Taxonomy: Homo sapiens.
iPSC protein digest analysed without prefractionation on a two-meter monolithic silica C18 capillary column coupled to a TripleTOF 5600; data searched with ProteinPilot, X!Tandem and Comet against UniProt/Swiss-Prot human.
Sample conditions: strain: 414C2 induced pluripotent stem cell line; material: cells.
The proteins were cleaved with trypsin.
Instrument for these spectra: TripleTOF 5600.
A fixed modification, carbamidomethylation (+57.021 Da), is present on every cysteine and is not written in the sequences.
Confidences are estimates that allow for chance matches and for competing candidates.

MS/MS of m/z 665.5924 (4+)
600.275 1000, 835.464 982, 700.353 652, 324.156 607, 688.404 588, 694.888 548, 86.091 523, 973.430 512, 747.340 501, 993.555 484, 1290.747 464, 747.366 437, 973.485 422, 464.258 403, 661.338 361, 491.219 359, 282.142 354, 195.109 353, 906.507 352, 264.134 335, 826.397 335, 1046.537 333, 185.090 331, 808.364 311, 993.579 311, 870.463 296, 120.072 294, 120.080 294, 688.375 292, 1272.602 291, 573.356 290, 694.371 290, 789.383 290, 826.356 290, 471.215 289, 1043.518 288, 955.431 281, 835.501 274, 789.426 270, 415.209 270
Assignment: EPPPEFEFIADPPSISAFDLDVVK [0.90]
Molecular formula: C125H183N25O39
Monoisotopic mass: 2658.3105 Da
Precursor error: +11.3 ppm
Cleavages seen: 8 of 23
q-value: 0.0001
Protein: Splicing factor 3A subunit 1 (SF3A1, Q15459)
Protein positions: 145-168
Species: Homo sapiens
Fragment assignments: immonium F 120.080 | b3 324.156 | y5 573.356 | precursor-NH3^4+ 661.338 | y6 688.375 | y13^2+ 694.371 | internal PPEFEF 747.340 | b7-H2O 808.364 | b7 826.356 | y7 835.464 | y8 906.507 | b8-H2O 955.431 | b8 973.430 | y18-NH3^2+ 973.485 | y19-H2O^2+ 1046.537 | b11 1272.602